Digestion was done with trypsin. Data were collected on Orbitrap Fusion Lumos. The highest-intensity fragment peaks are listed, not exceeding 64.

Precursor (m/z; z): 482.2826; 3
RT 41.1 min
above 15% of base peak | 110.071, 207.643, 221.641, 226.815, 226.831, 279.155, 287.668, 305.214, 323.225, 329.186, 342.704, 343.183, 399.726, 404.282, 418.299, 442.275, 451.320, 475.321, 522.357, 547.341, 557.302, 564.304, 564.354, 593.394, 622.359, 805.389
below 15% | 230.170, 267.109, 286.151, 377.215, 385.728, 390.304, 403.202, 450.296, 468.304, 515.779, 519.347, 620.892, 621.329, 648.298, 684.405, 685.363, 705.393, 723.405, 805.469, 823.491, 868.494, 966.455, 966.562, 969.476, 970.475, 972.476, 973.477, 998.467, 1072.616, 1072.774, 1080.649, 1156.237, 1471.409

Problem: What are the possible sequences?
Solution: [TMTpro]-VAM[Oxidation]TEAAK[TMTpro] (confident)

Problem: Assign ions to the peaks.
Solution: y(1) +K[TMTpro] 451.320 | y(2) +A 522.357 | y(3) +A 593.394 | y(5) +TE 823.491 | b(1) +[TMTpro]-V 404.282 | b(2) +A 475.321 | b(3) +M[Oxidation] 622.359 | b(4) +T 723.405 | y(5)-H2O 805.469 | b(4)-H2O 705.393 | whole tag 305.214

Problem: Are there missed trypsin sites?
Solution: No, none.